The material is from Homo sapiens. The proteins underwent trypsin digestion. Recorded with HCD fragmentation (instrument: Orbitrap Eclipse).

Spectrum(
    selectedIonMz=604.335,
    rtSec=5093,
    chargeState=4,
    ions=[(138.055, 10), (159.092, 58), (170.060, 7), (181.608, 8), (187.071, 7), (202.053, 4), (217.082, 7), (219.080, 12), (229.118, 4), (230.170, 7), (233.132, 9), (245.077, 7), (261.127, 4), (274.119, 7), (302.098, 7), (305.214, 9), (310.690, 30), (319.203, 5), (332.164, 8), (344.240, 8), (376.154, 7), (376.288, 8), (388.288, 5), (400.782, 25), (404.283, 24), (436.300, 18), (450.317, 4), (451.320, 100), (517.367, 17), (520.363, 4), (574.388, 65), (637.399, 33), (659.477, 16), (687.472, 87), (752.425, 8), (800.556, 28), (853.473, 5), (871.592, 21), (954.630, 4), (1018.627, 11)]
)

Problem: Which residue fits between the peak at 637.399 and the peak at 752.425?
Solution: They sit 115.026 apart, and that matches aspartate (D) (residue mass 115.027).

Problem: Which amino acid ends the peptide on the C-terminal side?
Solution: Lysine, symbol K.

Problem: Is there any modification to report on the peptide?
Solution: Yep: a TMTpro tag on the N-terminus, oxidation on M7 and a TMTpro tag on K16.

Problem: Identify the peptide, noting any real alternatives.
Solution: (+304.21)-VLGILAM(+15.99)IDEGETDWK(+304.21)
ID confidence: secure, 99%

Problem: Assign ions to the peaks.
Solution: 159.092 -> W immonium | 187.071 -> int(EG) | 217.082 -> int(TD) | 219.080 -> int(AM(+15.99)) | 229.118 -> int(ID) | 233.132 -> int(M(+15.99)I-CO) | 245.077 -> int(DE) | 261.127 -> int(M(+15.99)I) | 302.098 -> int(DEG) | 305.214 -> whole tag | 310.690 -> y2-NH3++ | 319.203 -> y2++ | 332.164 -> int(LAM(+15.99)) | 376.154 -> int(M(+15.99)ID) | 376.288 -> a1+ | 404.283 -> b1+ | 451.320 -> y1+ | 517.367 -> b2+ | 574.388 -> b3+ | 637.399 -> y2+ | 659.477 -> a4+ | 687.472 -> b4+ | 752.425 -> y3+ | 800.556 -> b5+ | 853.473 -> y4+ | 871.592 -> b6+ | 954.630 -> b7-CH4SO+ | 1018.627 -> b7+

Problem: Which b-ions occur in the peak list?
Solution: b1, b2, b3, b4, b5, b6 and b7.

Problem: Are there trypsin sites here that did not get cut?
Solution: Count: 0.